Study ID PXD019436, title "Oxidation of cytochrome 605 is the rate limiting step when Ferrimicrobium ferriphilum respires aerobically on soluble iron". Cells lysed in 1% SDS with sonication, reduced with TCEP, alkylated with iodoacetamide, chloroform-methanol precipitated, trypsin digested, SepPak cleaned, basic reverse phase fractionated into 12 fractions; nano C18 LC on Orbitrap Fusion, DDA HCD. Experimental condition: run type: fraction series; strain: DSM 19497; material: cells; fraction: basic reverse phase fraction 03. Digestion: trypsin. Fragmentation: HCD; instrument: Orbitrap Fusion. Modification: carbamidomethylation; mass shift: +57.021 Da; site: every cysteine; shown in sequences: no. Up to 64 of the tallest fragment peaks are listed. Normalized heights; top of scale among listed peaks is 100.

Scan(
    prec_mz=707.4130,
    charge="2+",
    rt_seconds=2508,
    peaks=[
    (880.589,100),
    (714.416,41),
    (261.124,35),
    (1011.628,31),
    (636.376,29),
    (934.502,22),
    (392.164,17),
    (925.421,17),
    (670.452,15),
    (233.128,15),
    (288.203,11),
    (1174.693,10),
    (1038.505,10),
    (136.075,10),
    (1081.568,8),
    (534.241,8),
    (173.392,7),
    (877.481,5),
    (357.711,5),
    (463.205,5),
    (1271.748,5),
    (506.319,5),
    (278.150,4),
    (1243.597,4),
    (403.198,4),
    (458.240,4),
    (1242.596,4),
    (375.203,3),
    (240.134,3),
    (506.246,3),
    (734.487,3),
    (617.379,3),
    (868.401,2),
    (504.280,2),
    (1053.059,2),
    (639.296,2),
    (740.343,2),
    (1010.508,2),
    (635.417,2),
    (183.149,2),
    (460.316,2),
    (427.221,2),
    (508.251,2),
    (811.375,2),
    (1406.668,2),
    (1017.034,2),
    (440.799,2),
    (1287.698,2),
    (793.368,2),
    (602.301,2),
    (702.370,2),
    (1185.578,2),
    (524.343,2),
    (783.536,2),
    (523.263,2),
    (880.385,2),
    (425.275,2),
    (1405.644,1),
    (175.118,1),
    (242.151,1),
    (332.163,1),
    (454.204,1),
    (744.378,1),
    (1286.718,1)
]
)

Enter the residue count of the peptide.
Number of residues: 13.

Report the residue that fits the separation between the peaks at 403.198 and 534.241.
Here the gap is 131.043, a match for methionine (M) with its residue mass of 131.040.

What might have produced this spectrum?
AAPYMPIPITIVK [99%]

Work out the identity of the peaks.
y4 = 460.316 | y6 = 670.452 | y7 = 783.536 | y8 = 880.589 | y8^2 = 440.799 | y9 = 1011.628 | y9^2 = 506.319 | y10 = 1174.693 | y11 = 1271.748 | y11^2 = 636.376 | b3 = 240.134 | b4 = 403.198 | b5 = 534.241 | b7 = 744.378 | a4 = 375.203 | a5 = 506.246 | int(PY-CO) = 233.128 | int(PY) = 261.124 | int(APY) = 332.163 | int(PYM) = 392.164 | int(IPIT) = 425.275 | int(APYM) = 463.205 | int(PITIV) = 524.343 | int(PYMPI) = 602.301 | int(PIPITI) = 635.417 | immonium Y = 136.075